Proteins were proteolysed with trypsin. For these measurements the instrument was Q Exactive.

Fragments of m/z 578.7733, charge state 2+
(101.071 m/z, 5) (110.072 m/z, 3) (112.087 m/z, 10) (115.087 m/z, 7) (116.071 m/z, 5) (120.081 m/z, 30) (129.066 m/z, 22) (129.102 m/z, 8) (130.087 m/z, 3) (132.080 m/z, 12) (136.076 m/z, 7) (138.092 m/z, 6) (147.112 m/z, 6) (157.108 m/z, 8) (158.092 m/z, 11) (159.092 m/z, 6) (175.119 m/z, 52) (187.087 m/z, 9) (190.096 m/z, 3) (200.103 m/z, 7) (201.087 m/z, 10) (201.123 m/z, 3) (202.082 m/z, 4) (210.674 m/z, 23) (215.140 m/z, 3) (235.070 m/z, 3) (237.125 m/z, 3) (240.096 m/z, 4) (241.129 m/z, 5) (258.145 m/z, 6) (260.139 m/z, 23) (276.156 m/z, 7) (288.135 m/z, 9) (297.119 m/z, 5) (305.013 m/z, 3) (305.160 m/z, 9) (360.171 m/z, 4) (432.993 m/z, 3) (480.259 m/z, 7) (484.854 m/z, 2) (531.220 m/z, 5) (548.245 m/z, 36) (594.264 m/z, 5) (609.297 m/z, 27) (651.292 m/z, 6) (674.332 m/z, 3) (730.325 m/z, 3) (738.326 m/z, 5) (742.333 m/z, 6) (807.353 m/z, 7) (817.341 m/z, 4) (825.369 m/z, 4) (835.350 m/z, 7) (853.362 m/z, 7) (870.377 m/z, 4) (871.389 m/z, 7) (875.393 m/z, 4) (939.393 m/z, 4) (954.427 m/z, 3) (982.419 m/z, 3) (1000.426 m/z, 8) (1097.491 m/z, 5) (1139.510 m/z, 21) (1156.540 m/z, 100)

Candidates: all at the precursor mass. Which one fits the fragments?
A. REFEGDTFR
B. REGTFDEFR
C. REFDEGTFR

Result: C, REFDEGTFR. The b and y ion matches total 5 for A, 5 for B and 8 for C.

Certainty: 0.99
Matched peaks: y_1 = 175.119; y_4 = 480.259; y_5 = 609.297; y_7 = 871.389; y_8 = 1000.426; b_4 = 548.245; b_7 = 835.350; b_8 = 982.419; y_1-H2O = 157.108; y_1-NH3 = 158.092; y_2-NH3 = 305.160; y_7-H2O = 853.362; b_4-NH3 = 531.220; b_7-H2O = 817.341; a_8 = 954.427; precursor = 1156.540; immonium R-NH3 = 112.087; immonium F = 120.081